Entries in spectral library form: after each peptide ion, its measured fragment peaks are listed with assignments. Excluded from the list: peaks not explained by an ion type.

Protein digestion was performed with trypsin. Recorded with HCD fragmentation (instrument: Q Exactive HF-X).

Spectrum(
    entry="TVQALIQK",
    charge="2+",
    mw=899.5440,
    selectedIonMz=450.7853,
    moz=np.array([101.073,129.104,130.088,147.115,173.131,183.115,201.126,258.148,275.175,313.191,388.261,572.385,683.425,700.448]),
    RelativeIntensity=np.array([9,29,7,15,100,4,37,5,6,5,5,8,12,11]),
    label=["imm(Q)","y(1)-18","y(1)-17","y(1)","a(2)","b(2)-18","b(2)","y(2)-17","y(2)","internal QAL","y(3)","y(5)","y(6)-17","y(6)"]
)
Match probability: 99%

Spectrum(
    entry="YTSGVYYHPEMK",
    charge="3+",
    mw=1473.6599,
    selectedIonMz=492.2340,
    moz=np.array([104.055,110.073,129.104,130.088,136.078,147.115,226.123,228.101,237.126,244.132,246.111,247.111,265.122,278.157,407.200,464.195,484.223,504.255,562.274,605.788,623.305,641.317,804.378,967.446]),
    RelativeIntensity=np.array([3,12,24,8,100,14,3,4,26,10,3,4,8,13,3,4,6,29,3,5,5,9,10,16]),
    label=["imm(M)","imm(H)","y(1)-18","y(1)-17","imm(Y)","y(1)","internal SGV-18","internal TSG-18","a(2)","internal SGV","internal TSG","b(2)-18","b(2)","y(2)","y(3)","internal YYH","y(7)^2+","y(4)","y(9)^2+","y(10)^2+","y(5)-18","y(5)","y(6)","y(7)"]
)
Match probability: 99%

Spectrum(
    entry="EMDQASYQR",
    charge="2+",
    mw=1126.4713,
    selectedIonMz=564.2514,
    moz=np.array([101.072,102.057,104.055,136.078,175.121,233.098,243.082,303.182,358.108,375.139,466.247,486.172,553.281,624.319,735.350,752.376,867.405]),
    RelativeIntensity=np.array([12,18,10,16,32,39,31,22,35,23,36,14,100,92,21,26,69]),
    label=["imm(Q)","a(1)","imm(M)","imm(Y)","y(1)","a(2)","b(2)-18","y(2)","b(3)-18","internal MDQ","y(3)","b(4)-18","y(4)","y(5)","y(6)-17","y(6)","y(7)"]
)
Match probability: 99%

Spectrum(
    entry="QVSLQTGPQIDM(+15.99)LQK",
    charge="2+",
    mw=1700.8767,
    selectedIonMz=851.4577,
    moz=np.array([101.073,129.104,147.115,200.142,228.137,297.161,315.170,410.245,411.229,428.259,535.299,640.342,650.328,924.521,981.555,988.523,1045.548,1082.602,1146.598,1257.641,1274.658,1474.771]),
    RelativeIntensity=np.array([24,29,30,100,72,29,38,29,23,17,22,20,43,21,33,89,98,23,88,28,25,40]),
    label=["a(1)","y(1)-18","y(1)","a(2)","b(2)","b(3)-18","b(3)","b(4)-18","b(4)-17","b(4)","y(4)","b(6)-17","y(5)","y(8)-64","y(9)-64","y(8)","y(9)","y(10)-64","y(10)","y(11)-17","y(11)","y(13)"]
)
Match probability: 99%